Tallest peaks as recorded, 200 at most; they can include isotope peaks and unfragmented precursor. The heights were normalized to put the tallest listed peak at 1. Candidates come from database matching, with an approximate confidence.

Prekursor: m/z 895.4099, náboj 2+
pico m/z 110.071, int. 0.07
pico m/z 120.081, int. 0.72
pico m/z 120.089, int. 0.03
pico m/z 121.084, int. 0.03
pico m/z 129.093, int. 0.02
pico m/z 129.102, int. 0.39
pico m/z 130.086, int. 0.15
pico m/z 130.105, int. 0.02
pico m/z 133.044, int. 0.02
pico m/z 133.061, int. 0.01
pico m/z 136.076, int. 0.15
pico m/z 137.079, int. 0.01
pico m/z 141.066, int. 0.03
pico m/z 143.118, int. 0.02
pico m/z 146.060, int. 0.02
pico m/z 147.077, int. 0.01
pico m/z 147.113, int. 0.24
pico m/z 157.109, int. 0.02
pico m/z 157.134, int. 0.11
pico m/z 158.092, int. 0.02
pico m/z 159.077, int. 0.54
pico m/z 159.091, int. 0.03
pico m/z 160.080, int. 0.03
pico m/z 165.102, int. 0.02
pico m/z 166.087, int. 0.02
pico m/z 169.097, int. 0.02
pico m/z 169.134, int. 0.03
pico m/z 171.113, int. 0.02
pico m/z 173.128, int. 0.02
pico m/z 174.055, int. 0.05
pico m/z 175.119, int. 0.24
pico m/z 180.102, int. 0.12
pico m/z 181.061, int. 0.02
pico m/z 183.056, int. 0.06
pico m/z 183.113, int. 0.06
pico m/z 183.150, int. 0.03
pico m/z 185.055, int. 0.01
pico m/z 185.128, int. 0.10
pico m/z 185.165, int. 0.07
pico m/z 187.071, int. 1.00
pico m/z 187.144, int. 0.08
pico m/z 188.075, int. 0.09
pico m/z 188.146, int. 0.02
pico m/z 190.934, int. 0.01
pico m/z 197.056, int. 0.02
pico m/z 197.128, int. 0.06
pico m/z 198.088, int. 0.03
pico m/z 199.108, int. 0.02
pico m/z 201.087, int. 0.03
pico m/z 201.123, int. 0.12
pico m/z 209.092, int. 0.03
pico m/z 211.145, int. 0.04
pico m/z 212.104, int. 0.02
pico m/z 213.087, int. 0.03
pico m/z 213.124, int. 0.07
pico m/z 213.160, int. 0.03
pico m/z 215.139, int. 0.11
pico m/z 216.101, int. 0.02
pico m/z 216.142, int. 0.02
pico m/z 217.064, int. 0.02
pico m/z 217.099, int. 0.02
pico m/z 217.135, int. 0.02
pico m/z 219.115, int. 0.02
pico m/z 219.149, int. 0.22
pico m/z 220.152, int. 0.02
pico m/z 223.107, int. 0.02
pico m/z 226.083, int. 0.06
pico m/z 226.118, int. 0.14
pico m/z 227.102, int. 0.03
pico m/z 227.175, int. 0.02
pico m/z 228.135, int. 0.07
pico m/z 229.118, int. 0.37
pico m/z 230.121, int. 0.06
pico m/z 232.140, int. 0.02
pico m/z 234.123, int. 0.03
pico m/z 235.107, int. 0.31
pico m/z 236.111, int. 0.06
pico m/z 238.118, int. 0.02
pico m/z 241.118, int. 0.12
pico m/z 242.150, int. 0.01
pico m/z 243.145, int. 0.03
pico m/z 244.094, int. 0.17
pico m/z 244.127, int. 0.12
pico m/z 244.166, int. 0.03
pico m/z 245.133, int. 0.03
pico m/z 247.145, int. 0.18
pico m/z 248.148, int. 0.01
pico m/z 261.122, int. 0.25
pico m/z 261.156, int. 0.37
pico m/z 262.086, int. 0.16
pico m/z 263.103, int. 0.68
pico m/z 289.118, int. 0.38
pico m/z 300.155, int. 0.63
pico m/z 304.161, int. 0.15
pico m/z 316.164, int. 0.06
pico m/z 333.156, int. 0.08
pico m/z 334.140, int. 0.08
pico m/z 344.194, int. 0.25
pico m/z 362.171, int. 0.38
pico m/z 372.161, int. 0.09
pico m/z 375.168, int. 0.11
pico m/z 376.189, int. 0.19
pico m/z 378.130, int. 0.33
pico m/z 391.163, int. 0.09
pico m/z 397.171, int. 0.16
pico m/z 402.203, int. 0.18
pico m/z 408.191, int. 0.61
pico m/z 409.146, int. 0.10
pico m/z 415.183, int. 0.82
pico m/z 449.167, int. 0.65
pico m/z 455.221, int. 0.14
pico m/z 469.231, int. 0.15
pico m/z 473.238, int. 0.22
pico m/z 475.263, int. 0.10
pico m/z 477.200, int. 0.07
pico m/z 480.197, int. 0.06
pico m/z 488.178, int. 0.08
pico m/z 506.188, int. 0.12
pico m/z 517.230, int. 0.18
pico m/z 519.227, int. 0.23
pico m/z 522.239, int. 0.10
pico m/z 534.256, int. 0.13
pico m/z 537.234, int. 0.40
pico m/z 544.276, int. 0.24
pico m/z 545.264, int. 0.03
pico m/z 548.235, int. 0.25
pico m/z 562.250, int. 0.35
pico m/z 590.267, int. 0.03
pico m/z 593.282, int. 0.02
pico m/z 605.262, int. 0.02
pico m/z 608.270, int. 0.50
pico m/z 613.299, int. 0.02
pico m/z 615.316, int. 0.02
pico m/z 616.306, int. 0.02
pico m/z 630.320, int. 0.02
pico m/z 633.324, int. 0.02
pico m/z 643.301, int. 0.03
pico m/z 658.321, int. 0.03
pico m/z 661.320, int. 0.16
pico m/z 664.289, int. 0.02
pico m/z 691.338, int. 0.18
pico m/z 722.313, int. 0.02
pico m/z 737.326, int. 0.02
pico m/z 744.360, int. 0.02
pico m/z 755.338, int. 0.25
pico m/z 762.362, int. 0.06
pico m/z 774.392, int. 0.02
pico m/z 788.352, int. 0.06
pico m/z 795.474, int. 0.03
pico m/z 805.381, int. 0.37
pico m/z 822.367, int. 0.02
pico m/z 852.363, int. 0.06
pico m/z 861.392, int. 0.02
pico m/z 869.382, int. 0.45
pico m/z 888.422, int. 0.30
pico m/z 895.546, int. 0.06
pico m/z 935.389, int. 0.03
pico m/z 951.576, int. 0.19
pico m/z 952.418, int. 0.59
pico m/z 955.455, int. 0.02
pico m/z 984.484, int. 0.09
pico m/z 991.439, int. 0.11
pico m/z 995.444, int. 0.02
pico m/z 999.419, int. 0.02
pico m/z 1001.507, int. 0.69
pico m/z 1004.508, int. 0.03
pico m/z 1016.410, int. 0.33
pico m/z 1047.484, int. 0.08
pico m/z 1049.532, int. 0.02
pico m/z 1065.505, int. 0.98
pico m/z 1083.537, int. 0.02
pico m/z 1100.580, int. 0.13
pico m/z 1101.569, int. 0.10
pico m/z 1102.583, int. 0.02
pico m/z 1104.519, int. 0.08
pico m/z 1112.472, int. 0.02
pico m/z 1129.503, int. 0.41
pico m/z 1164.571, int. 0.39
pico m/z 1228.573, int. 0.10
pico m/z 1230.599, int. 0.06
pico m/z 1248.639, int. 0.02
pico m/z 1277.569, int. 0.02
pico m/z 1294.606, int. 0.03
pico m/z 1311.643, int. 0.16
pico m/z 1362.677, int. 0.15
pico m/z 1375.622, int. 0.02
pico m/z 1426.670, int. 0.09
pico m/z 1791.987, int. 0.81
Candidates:
- DAIDFVLM[+15.9949]NFAEM[+15.9949]NK | 99%
Theoretical neutral mass: 1788.8063 Da; Precursor mass error: -0.6 ppm; Cleavages seen: 13 of 14; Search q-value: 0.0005; Stretches of unproven order: D1-A2
Labelled peaks: 120.081 is imm(F); 121.084 is imm(F) isotope; 129.102 is y1-H2O; 130.086 is y1-NH3; 130.105 is y1-H2O isotope; 147.113 is y1; 159.077 is a2; 160.080 is a2 isotope; 187.071 is b2; 188.075 is b2 isotope; 243.145 is y2-H2O; 244.127 is y2-NH3; 245.133 is y2-NH3 isotope; 261.156 is y2; 300.155 is b3; 333.156 is int. NFA; 344.194 is y3-CH4SO; 362.171 is int. DFV; 375.168 is int. LM[+15.9949]N; 376.189 is int. IDF; 391.163 is y3-NH3; 397.171 is b4-H2O; 408.191 is y3; 415.183 is b4; 473.238 is y4-CH4SO; 519.227 is y4-H2O; 522.239 is int. LM[+15.9949]NF; 534.256 is a5; 537.234 is y4; 544.276 is y5-CH4SO; 562.250 is b5; 608.270 is y5; 633.324 is a6; 661.320 is b6; 691.338 is y6-CH4SO; 737.326 is y6-H2O; 755.338 is y6; 805.381 is y7-CH4SO; 852.363 is y7-NH3; 869.382 is y7; 952.418 is y8-CH4SO; 1016.410 is y8; 1065.505 is y9-CH4SO; 1112.472 is y9-NH3; 1129.503 is y9; 1164.571 is y10-CH4SO; 1228.573 is y10; 1311.643 is y11-CH4SO; 1426.670 is y12-CH4SO

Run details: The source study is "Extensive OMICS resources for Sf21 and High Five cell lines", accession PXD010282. Species in the dataset: Spodoptera frugiperda and Trichoplusia ni. Experimental condition: strain: Sf21; material: cells; extract: tryptic peptides, high pH reversed-phase prefractionated; method: MaxQuant Andromeda peak list, HCD FTMS. Proteins were digested with trypsin. Fragment m/z values are singly charged equivalents where a charge could be assigned, and as recorded otherwise.